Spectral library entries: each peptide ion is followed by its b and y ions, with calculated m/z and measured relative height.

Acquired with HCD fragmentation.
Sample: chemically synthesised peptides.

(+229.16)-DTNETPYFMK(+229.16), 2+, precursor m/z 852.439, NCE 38
376.276 [100] y1
914.501 [91] y5
689.330 [71] b4
790.378 [66] b5
345.197 [57] b1
507.316 [41] y2
654.385 [39] y3
560.288 [26] b3
446.245 [20] b2
1050.494 [17] b7
1015.548 [15] y6
817.448 [13] y4
1197.562 [10] b8
1359.682 [7] y9

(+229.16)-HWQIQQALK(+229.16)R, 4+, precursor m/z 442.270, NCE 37
367.229 [100] b1
543.353 [53] y7^2
486.811 [47] y6^2
341.187 [25] b3^2
553.308 [22] b2
607.383 [21] y8^2
422.782 [19] y5^2
175.119 [17] y1
681.367 [15] b3
277.158 [12] b2^2
358.753 [9] y4^2
184.118 [7] b1^2
700.422 [4] y9^2
323.234 [3] y3^2
397.729 [3] b4^2
716.498 [3] y4
844.557 [3] y5
266.692 [2] y2^2
461.758 [2] b5^2
794.451 [2] b4
972.615 [2] y6
405.257 [1] y8^3
532.377 [1] y2
922.510 [1] b5

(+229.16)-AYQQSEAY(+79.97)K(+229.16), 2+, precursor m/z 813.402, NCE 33
301.207 [100] b1
464.271 [92] b2
720.388 [68] b4
906.417 [67] y5
376.276 [64] y1
592.329 [60] b3
690.343 [58] y3
936.462 [49] b6
1325.598 [44] y8
619.305 [28] y2
807.420 [28] b5
1250.529 [21] b8
1007.500 [20] b7
819.385 [16] y4

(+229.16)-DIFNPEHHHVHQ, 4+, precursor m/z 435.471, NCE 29
458.281 [100] b2
510.742 [55] y8^2
345.197 [40] b1
605.350 [37] b3
284.135 [20] y2
397.694 [17] y6^2
147.076 [12] y1
340.830 [12] y8^3
520.263 [9] y4
567.763 [9] y9^2
657.322 [8] y5
719.393 [8] b4
329.164 [5] y5^2
794.380 [5] y6
260.635 [4] y4^2
383.204 [4] y3
462.215 [3] y7^2
923.423 [2] y7

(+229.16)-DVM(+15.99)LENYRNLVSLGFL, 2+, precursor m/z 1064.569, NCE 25
999.022 [100] b15^2
896.977 [66] b13^2
796.919 [40] b11^2
925.488 [36] b14^2
345.197 [23] b1
840.435 [20] b12^2
1295.711 [13] y11
833.428 [10] b5
536.308 [8] y5
1424.753 [8] y12
1592.830 [8] b11
1783.941 [8] y15
591.301 [6] b3
1110.534 [6] b7
279.170 [5] y2
1181.668 [5] y10
1537.837 [5] y13
444.266 [4] b2
690.843 [4] b9^2
704.385 [4] b4
947.471 [4] b6
336.192 [3] y3

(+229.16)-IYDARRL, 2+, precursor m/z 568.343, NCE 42
621.345 [100] b3
502.796 [39] b6^2
343.254 [32] b1
515.341 [23] y4
288.203 [22] y2
424.745 [19] b5^2
506.318 [18] b2
692.382 [16] b4
132.102 [4] y1
258.174 [3] y4^2

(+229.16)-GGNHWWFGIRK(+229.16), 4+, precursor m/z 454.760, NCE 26
518.319 [100] y6^2
611.358 [79] y7^2
458.256 [31] b3
595.315 [30] b4
298.161 [29] b4^2
425.279 [18] y5^2
391.201 [15] b5^2
453.594 [8] y8^3
407.908 [4] y7^3
351.745 [3] y4^2
376.276 [2] y1
484.240 [2] b6^2
586.285 [2] b8^2
344.213 [1] b2
480.921 [1] b10^3

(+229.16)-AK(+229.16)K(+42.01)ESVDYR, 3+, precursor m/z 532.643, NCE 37
338.182 [100] y2
629.874 [98] b7^2
175.119 [10] y1
522.826 [8] b5^2
479.310 [7] b4^2
572.361 [5] b6^2
414.789 [3] b3^2
301.207 [2] b1
329.736 [2] b2^2
639.310 [2] y5
648.361 [2] y8^2
711.406 [2] b8^2

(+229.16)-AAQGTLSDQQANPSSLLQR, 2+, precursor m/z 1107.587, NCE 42
301.207 [100] b1
372.244 [71] b2
175.119 [48] y1
500.303 [47] b3
658.372 [35] b5
800.462 [29] y7
557.324 [28] b4
973.515 [22] b8
1241.660 [20] y11
771.456 [17] b6
303.178 [11] y2
416.262 [11] y3
529.346 [10] y4
858.488 [9] b7
616.378 [8] y5
914.505 [8] y8
985.543 [8] y9
1101.574 [7] b9
1229.632 [5] b10
1113.601 [4] y10
1443.719 [4] y13
703.410 [3] y6
1414.712 [3] b12
1300.669 [2] b11
1356.687 [2] y12
1556.803 [2] y14
1714.872 [1] y16

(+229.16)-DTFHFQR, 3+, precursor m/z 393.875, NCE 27
450.246 [100] y3
593.313 [71] b3
446.245 [51] b2
294.156 [44] y4^2
587.305 [25] y4
303.178 [23] y2
345.197 [22] b1
365.690 [19] b4^2
175.119 [16] y1
367.690 [3] y5^2
439.224 [3] b5^2
730.372 [3] b4
503.253 [2] b6^2
225.627 [1] y3^2

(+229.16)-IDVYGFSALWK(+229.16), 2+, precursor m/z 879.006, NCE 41
458.281 [100] b2
376.276 [33] y1
562.355 [30] y2
557.350 [25] b3
343.254 [17] b1
777.434 [16] b5
720.413 [14] b4
1011.535 [12] b7
675.439 [11] y3
924.503 [9] b6
1082.572 [8] b8
746.476 [6] y4
833.508 [6] y5
1037.598 [6] y7
1195.656 [4] b9
1200.661 [4] y8
980.577 [2] y6
1299.730 [2] y9
1414.757 [1] y10

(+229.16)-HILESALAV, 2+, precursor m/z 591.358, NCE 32
405.240 [100] b5^2
880.509 [78] b6
440.758 [62] b6^2
361.724 [50] b4^2
189.123 [29] y2
993.593 [19] b7
480.313 [17] b2
593.397 [16] b3
809.472 [16] b5
497.300 [14] b7^2
722.440 [12] b4
367.229 [10] b1
118.086 [9] y1
302.207 [3] y3
532.819 [3] b8^2
1064.630 [3] b8

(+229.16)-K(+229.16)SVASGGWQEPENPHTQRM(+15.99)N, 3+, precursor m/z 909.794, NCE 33
744.914 [100] b10^2
680.393 [61] b9^2
914.983 [23] b13^2
616.364 [22] b8^2
620.280 [22] y10^2
523.324 [19] b7^2
1239.553 [19] y10
899.415 [17] y7
857.962 [13] b12^2
1488.821 [13] b10
665.304 [10] y5
450.211 [9] y7^2
1045.641 [9] b7
1231.720 [8] b8
422.786 [7] b4^2
793.441 [6] b11^2
494.813 [5] b6^2
802.362 [5] y6
1032.039 [5] b15^2
1359.779 [5] b9
1368.596 [5] y11
387.268 [4] b3^2
401.685 [4] y6^2
564.256 [4] y4
587.428 [4] b1
773.529 [4] b3
1013.458 [4] y8
436.197 [3] y3
466.302 [3] b5^2
507.233 [3] y8^2
931.598 [3] b5
988.619 [3] b6
1142.501 [3] y9
133.061 [2] y1

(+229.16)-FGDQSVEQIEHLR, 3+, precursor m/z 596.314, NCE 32
764.378 [100] b5
924.490 [87] y7
554.305 [63] y4
795.447 [56] y6
667.389 [53] y5
677.346 [50] b4
549.287 [49] b3
863.446 [36] b6
425.262 [32] y3
992.489 [25] b7
175.119 [19] y1
1120.547 [16] b8
288.203 [15] y2
1023.558 [10] y8
462.749 [9] y7^2
213.135 [7] y3^2
434.260 [7] b2
512.283 [6] y8^2
334.198 [5] y5^2
377.239 [5] b1
750.370 [5] b11^2
1110.590 [5] y9
398.227 [4] y6^2
277.656 [3] y4^2
555.799 [3] y9^2
1362.674 [3] b10
806.912 [2] b12^2
1233.631 [2] b9